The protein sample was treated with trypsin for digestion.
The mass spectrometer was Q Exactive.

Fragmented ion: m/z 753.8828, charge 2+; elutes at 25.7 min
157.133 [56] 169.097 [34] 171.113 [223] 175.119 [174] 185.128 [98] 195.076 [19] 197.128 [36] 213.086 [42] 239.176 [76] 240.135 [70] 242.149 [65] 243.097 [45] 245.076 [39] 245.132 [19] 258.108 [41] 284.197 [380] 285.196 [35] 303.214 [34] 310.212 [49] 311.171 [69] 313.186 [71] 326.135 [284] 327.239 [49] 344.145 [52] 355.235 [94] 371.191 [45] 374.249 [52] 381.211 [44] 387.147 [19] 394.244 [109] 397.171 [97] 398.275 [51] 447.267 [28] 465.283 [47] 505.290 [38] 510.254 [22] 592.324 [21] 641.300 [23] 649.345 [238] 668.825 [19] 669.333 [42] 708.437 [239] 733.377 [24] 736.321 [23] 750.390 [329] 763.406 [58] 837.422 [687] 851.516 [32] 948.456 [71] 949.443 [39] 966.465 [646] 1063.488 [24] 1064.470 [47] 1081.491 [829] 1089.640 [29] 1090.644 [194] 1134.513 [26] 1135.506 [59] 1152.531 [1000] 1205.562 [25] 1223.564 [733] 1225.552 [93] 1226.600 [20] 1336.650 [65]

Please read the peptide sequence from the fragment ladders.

Precursor at m/z 753.8828 and 2+, hence neutral mass 1505.751 Da.

Start at 19.018 (water plus a proton) and follow the y series from the C-terminus:
y1 175.119: +156.101 = R
y2 303.214: +128.095 = K
y3 374.249: +71.035 = A
y4 505.290: +131.041 = M
y5 592.324: +87.034 = S
y6 649.345: +57.021 = G
y7 750.390: +101.045 = T
y8 837.422: +87.032 = S
y9 966.465: +129.043 = E
y10 1081.491: +115.026 = D
y11 1152.531: +71.040 = A
y12 1223.564: +71.033 = A
y13 1336.650: +113.086 = L/I
Delta (MH+ - last y): 170.11 = a gap that could be A + V, or G + L/I

Beginning at a proton (1.007), read the b ions from the N-terminus:
b2 171.113: +170.106 = a gap that could be A + V, or G + L/I
b3 284.197: +113.084 = L/I
b4 355.235: +71.038 = A

Result: [170.106]LAADESTGSMAKR, incomplete where a mass is shown. L is written for L/I.

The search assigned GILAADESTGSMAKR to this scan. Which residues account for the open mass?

The gap of 170.106 is GI, calculated 170.106.
Whole peptide: calculated 1505.751 Da, measured 1505.751.

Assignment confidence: near certain, 99%
Fragment assignments: 175.119: y1; 303.214: y2; 374.249: y3; 505.290: y4; 592.324: y5; 649.345: y6; 750.390: y7; 837.422: y8; 966.465: y9; 1081.491: y10; 1152.531: y11; 1223.564: y12; 1336.650: y13; 668.825: y13(2+); 171.113: b2; 284.197: b3; 355.235: b4; 948.456: y9-H2O; 949.443: y9-NH3; 1063.488: y10-H2O; 1064.470: y10-NH3; 1134.513: y11-H2O; 1135.506: y11-NH3; 1205.562: y12-H2O; 327.239: a4; 157.133: internal LA-CO; 185.128: internal LA; 245.076: internal DE; 258.108: internal AAD; 371.191: internal LAAD; 387.147: internal AADE